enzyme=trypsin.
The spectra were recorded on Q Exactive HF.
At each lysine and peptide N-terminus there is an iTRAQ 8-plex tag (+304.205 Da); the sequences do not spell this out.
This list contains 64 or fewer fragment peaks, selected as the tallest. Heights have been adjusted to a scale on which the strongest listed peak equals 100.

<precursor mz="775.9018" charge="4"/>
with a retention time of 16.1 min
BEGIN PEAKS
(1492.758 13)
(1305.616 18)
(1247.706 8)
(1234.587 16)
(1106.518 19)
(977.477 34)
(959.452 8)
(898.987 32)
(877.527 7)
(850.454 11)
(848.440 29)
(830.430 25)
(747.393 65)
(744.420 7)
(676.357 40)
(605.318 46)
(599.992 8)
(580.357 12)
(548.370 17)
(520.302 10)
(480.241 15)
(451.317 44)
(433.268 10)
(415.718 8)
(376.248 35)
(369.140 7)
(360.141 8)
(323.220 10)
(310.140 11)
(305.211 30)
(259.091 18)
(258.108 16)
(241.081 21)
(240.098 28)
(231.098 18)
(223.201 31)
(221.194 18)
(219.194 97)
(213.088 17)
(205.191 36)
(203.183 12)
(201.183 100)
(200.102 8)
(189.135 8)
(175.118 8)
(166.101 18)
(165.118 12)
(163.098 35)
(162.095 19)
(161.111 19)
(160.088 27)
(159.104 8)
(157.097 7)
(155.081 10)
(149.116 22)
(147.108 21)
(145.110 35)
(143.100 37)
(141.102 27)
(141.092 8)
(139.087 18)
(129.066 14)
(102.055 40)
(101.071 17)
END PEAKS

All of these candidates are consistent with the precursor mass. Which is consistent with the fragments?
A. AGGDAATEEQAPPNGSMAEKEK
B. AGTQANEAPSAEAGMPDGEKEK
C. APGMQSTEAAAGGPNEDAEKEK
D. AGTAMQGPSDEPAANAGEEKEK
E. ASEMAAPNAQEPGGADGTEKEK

Option A. b and y ions matched to peaks: 13 for A, 4 for B, 3 for C, 4 for D and 3 for E.

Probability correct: 0.99
Identified fragments: b6 at 747.39; b4 at 605.32; y1 at 451.32; b5 at 676.36; immonium E at 102.06; b1 at 376.25; b8 at 977.48; cleaved tag at 305.21; b7 at 848.44; b7-H2O at 830.43; b9 at 1106.52; b11 at 1305.62; immonium Q at 101.07; int. DAA at 258.11; b10 at 1234.59; y2 at 580.36; b2 at 433.27; int. TEE at 360.14; y8(2+) at 744.42